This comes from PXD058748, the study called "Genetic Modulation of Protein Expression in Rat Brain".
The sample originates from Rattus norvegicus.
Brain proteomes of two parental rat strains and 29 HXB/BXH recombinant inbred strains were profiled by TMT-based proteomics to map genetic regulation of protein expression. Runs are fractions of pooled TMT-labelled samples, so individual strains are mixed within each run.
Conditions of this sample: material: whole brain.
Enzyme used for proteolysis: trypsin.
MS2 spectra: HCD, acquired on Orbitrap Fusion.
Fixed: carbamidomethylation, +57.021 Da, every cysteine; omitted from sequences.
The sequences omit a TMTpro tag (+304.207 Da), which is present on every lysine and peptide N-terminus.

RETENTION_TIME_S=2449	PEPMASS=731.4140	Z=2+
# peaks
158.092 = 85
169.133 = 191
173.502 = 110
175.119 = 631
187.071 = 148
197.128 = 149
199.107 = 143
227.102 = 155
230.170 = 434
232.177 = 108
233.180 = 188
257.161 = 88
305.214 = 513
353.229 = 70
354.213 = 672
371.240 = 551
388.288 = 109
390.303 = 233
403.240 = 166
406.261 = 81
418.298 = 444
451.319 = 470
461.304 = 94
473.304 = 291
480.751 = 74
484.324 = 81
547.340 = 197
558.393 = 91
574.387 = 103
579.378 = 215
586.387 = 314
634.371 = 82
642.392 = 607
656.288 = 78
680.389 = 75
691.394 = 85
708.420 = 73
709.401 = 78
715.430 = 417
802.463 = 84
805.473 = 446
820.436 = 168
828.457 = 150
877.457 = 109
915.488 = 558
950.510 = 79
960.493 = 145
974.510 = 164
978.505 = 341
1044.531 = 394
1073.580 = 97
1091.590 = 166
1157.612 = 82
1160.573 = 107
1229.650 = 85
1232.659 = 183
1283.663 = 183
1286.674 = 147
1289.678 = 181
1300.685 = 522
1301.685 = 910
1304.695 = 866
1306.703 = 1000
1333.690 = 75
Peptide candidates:
- IESGEGTIPVR (confidence 0.99)
Monoisotopic mass: 1460.8159 Da
Precursor mass error: -1.7 ppm
Intensity explained: 41%
Bonds covered: 9 of 10
Protein's organism: Rattus norvegicus
Residues the ladder does not order: P9-V10
Fragment ions:
158.092 y1-NH3
175.119 y1
257.161 y2-NH3
305.214 whole tag
353.229 y3-H2O
354.213 y3-NH3
371.240 y3
390.303 a1
418.298 b1
484.324 y4
547.340 b2
634.371 b3
642.392 y6
691.394 b4
820.436 b5
828.457 y8
877.457 b6
915.488 y9
950.510 a7
960.493 b7-H2O
978.505 b7
1044.531 y10
1073.580 b8-H2O
1091.590 b8